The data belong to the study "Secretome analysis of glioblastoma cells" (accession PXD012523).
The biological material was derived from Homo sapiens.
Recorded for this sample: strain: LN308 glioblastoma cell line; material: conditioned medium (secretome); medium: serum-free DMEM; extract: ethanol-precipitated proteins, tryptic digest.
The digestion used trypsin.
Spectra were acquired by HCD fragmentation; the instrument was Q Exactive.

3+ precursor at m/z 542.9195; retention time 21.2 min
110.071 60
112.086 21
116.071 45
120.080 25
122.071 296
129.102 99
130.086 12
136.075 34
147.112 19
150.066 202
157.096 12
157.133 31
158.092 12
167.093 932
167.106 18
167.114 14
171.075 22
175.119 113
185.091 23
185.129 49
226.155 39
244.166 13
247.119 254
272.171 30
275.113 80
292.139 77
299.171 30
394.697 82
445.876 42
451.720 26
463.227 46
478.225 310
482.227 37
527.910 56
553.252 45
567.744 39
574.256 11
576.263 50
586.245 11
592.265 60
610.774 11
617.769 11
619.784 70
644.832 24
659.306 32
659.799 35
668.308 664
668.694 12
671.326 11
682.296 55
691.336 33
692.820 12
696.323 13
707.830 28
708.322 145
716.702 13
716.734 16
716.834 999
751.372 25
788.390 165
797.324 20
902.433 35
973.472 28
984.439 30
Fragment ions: 716.83 (y12++); 167.09 (a1); 668.31 (y11++); 478.23 (y12+++); 708.32 (y12-NH3++); 175.12 (y1); 292.14 (b2); 619.78 (y10++); 110.07 (imm. H); 682.30 (y5); 576.26 (y9++); 553.25 (y4); 445.88 (y11+++); 659.80 (y11-NH3++); 659.31 (y11-H2O++); 707.83 (y12-H2O++); 120.08 (imm. F); 185.09 (int. PS); 112.09 (imm. R-NH3); 797.32 (y6); 157.10 (int. PS-CO); 158.09 (y1-NH3); 617.77 (b10++); 610.77 (y10-H2O++)
Best candidate: H(+57.02)PPSPTRDEC(+57.02)FAR
Confidence: 75%
Not ruled out: (+57.02)-HPPSPTRDEC(+57.02)FAR - 15%
Source protein: Extracellular matrix protein 1 (ECM1, Q16610)
Protein's organism: Homo sapiens
Precursor neutral mass: 1625.737 Da